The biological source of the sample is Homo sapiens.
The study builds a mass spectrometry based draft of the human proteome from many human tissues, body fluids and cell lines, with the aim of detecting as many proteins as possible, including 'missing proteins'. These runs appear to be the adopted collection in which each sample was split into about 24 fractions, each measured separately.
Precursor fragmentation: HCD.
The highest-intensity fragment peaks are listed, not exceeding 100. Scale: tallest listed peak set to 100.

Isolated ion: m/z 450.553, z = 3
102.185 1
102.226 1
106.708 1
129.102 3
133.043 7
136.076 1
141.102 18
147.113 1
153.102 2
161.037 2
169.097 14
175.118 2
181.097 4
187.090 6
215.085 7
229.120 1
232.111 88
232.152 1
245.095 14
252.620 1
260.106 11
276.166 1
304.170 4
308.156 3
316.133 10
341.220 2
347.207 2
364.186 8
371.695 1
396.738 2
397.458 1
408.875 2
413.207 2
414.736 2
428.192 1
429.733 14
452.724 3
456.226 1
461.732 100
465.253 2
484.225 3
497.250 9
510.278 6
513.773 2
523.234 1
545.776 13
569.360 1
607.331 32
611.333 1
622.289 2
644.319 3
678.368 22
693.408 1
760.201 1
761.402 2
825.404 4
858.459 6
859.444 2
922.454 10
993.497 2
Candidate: C(+57.02)VPAPM(+15.99)APPHTR
Assignment confidence: 0.99
Alternatives: nothing close
Modifications: carbamidomethylation on C1 and oxidation on M6; Molecular formula: C57H92N18O16S2; Theoretical neutral mass: 1348.6380 Da; Share of listed intensity explained: 86%; Backbone bonds with an ion: 9 of 11; Source protein: Mucin-5B (MUC5B, Q9HC84); Location: 5741-5752; Organism: Homo sapiens
Labelled peaks:
  133.04 a1
  141.10 int PA-CO
  169.10 int PA
  175.12 y1
  232.11 a2
  245.10 int PM(+15.99)
  260.11 b2
  276.17 y2
  304.17 y5²⁺
  316.13 int APM(+15.99)
  364.19 y10³⁺
  413.21 y7²⁺
  428.19 b4
  429.73 y8-CH4SO²⁺
  452.72 y8-H2O²⁺
  461.73 y8²⁺
  465.25 y9-CH4SO²⁺
  484.23 int PAPM(+15.99)A
  497.25 y9²⁺
  510.28 y4
  545.78 y10²⁺
  607.33 y5
  678.37 y6
  761.40 y7-CH4SO
  825.40 y7
  858.46 y8-CH4SO
  922.45 y8
  993.50 y9